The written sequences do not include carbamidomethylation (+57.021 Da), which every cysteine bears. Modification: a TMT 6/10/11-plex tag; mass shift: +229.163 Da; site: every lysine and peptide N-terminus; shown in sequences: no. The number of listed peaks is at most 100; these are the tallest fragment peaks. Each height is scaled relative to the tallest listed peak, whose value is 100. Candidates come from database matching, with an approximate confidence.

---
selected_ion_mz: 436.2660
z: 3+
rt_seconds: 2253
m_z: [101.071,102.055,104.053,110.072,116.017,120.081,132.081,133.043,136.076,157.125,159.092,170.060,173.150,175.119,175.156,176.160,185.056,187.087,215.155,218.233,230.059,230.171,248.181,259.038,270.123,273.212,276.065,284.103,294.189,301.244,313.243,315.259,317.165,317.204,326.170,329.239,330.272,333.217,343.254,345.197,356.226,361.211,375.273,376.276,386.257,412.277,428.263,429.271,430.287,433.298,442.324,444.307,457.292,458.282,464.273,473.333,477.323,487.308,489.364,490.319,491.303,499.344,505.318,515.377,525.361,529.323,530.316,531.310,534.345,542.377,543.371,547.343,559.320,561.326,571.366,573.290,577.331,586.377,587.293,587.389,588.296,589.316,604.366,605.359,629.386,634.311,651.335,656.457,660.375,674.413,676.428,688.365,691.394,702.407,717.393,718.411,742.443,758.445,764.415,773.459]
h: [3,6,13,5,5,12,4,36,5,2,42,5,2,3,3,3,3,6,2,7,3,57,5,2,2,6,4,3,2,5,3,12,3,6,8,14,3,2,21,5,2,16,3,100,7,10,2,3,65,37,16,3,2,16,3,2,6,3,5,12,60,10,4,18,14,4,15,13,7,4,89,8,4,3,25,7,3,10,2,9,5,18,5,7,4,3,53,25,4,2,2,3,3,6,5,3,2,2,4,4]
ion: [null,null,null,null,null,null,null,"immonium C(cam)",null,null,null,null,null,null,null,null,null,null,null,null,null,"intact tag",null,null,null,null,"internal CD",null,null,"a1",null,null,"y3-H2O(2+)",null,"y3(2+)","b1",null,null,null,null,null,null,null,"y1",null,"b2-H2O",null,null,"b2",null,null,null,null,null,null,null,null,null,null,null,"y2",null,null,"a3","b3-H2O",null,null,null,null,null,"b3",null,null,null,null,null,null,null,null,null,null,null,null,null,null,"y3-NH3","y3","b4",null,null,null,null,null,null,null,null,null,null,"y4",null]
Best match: VTILCDK (confidence 95%)
Modified residues: only the fixed ones; Theoretical neutral mass: 1305.7732 Da; Precursor mass error: +2.3 ppm; Cleavages seen: 6 of 6; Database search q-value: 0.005; Order not shown by the fragments: none

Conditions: This one is from Rattus norvegicus. Conditions of this sample: material: adenohypophysis; multiplexed conditions: negative control and GnRH (gonadorelin) treated. Cleavage enzyme: trypsin. Acquisition details: instrument Q Exactive HF, fragmentation HCD.